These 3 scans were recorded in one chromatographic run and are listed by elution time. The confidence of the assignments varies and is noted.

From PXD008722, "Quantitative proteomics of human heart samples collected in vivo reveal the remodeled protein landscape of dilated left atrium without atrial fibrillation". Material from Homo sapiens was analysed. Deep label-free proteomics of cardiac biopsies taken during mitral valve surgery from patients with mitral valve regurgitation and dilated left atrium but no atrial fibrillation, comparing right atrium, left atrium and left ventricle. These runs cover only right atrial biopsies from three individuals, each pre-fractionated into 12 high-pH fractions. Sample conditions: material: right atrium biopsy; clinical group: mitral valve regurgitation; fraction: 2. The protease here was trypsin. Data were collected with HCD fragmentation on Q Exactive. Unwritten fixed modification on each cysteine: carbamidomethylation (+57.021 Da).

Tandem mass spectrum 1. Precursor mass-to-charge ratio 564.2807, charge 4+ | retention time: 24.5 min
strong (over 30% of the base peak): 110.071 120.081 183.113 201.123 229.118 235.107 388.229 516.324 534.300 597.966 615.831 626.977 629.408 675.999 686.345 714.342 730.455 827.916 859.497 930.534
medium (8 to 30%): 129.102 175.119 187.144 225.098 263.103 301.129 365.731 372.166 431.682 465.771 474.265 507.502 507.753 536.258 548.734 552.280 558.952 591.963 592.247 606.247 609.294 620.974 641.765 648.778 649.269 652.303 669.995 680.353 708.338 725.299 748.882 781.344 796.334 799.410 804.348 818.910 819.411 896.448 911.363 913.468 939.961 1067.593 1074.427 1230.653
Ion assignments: y1 (175.119); y3 (388.229); y4 (516.324); y5 (629.408); y6 (730.455); y6++ (365.731); y7 (859.497); y8 (930.534); y8++ (465.771); y9 (1067.593); y9++ (534.300); y10 (1230.653); y10++ (615.831); y11++ (680.353); y12++ (748.882); y13++ (799.410); y14++ (827.916); y14+++ (552.280); y15++ (896.448); y15+++ (597.966); y16++ (939.961); y16+++ (626.977); y17+++ (675.999); y18+++ (714.342); b2 (229.118); y14-H2O++ (818.910); b14-H2O++ (804.348); a2 (201.123); int SH (225.098); int FS (235.107); int N(deam)F (263.103); int YH (301.129); int FSH (372.166); immonium H (110.071); immonium F (120.081); y14-H2O++ iso1 (819.411)
ID: LN(deam)FSHGTHEYHAETIKNVR, 98%
Molecular formula: C99H148N30O31
Cleavages seen: 17 of 18
Order taken from the database: N17-V18

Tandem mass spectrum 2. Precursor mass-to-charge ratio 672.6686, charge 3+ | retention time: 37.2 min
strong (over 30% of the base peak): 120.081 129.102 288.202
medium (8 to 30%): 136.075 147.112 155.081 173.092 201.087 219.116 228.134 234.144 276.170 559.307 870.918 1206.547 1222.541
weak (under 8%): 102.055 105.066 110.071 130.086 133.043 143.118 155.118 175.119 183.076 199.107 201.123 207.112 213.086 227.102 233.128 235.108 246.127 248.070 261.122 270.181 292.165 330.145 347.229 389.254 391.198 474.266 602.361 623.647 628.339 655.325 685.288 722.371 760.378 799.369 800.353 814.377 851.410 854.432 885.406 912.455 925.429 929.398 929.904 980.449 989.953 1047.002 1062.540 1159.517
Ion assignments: y1 (147.112); y2 (234.144); y3 (347.229); y5 (559.307); y6 (722.371); y7 (851.410); y8 (980.449); y10 (1222.541); y13++ (814.377); y14++ (870.918); y15+++ (623.647); b2 (276.170); b3 (389.254); y1-H2O (129.102); y1-NH3 (130.086); int LNY (391.198); immonium E (102.055); immonium F (120.081); immonium Y (136.075)
ID: FKLNYKP(ox)EEEYPDLSK, 70%

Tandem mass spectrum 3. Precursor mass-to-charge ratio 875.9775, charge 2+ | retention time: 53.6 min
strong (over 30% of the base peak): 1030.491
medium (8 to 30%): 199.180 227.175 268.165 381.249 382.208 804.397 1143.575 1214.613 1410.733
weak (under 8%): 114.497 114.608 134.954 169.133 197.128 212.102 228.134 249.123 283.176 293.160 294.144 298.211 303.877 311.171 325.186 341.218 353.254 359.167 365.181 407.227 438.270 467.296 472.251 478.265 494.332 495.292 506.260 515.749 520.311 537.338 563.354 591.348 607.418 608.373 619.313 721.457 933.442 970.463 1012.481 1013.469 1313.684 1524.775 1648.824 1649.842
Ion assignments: y3 (359.167); y4 (472.251); y5 (619.313); y7 (804.397); y8 (933.442); y9 (1030.491); y9++ (515.749); y10 (1143.575); y11 (1214.613); y12 (1313.684); y13 (1410.733); y14 (1524.775); b2 (227.175); b3 (341.218); b4 (438.270); b5 (537.338); b6 (608.373); b7 (721.457); y9-H2O (1012.481); y9-NH3 (1013.469); b5-NH3 (520.311); b6-NH3 (591.348); a2 (199.180); int PV-CO (169.133); int PV (197.128); int NP (212.102); int LN (228.134); int PVA (268.165); int NPV (311.171); int LNP (325.186); int PVAI (381.249); int NPVA (382.208)
ID: ILNPVAIPEGQFID(-h2o)SR, 75%; else ILNPVAIPEGQFIDS(-h2o)R, 10%